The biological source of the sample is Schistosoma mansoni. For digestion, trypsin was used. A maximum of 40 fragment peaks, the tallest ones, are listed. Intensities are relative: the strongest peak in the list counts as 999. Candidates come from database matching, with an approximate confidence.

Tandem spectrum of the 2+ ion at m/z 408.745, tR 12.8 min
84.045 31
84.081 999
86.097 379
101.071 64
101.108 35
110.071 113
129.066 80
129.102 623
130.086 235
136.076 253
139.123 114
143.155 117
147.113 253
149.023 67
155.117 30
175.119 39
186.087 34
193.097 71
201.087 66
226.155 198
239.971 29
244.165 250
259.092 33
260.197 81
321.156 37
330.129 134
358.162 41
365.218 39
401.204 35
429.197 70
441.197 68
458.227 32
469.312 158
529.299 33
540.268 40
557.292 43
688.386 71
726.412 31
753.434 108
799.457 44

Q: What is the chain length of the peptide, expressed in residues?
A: 7 amino acid residues.

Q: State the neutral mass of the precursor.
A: The calculation (m/z − 1.00728) × 2 returns 815.475 Da.

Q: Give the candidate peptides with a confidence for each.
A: KAEEVIK
Confidence in the match: very high, 98%
Runners-up: none close

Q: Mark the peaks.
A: imm. K-NH3 84.081; y1-H2O 129.102; imm. L/I 86.097; y1 147.113; y1-NH3 130.086; internal-AEE 330.129; y2 260.197; y6 688.386; internal-AEEV 429.197; b4-NH3 441.197; b5 557.292; internal-EEV 358.162; b5-NH3 540.268; a1 101.108; a5 529.299; b4 458.227; imm. E-H2O 84.045